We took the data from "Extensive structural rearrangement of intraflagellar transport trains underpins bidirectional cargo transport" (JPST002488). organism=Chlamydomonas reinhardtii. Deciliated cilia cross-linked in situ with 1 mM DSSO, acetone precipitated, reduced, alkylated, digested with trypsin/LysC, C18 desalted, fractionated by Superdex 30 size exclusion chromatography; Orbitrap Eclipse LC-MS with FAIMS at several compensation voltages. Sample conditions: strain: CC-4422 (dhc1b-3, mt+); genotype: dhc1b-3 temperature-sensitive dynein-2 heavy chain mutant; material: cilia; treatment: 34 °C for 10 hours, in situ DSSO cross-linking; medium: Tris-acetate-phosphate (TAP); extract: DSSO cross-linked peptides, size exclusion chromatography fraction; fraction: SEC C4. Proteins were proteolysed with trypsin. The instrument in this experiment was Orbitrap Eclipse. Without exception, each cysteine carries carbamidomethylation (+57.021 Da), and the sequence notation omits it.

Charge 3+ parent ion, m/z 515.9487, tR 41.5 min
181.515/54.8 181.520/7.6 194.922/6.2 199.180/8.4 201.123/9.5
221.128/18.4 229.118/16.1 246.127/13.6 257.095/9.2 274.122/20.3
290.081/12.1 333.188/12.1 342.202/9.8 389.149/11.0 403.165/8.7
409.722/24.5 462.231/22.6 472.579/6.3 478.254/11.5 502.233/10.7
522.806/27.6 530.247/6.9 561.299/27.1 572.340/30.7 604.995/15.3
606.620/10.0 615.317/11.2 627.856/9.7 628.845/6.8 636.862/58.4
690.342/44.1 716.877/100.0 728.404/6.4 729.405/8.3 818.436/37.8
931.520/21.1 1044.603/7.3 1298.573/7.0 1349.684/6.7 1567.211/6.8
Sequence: LCEVLIKEVEASR
Certainty: 0.99
PTMs: only the fixed ones
Bond coverage: 10 of 12
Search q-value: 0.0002
Source protein: Flagellar associated protein (CHLRE_09g411250v5, A0A2K3DFL3)
Protein positions: 499-511
Organism: Chlamydomonas reinhardtii
Neutral mass: 1544.824 Da
Explained peaks:
333.188 → y3
462.231 → y4
561.299 → y5
690.342 → y6
818.436 → y7
409.722 → y7^2
931.520 → y8
1044.603 → y9
522.806 → y9^2
572.340 → y10^2
636.862 → y11^2
716.877 → y12^2
478.254 → y12^3
274.122 → b2
403.165 → b3
502.233 → b4
615.317 → b5
728.404 → b6
627.856 → y11-H2O^2
246.127 → a2
201.123 → internal-EV-CO
229.118 → internal-EV
290.081 → internal-CE
342.202 → internal-EVL
389.149 → internal-CEV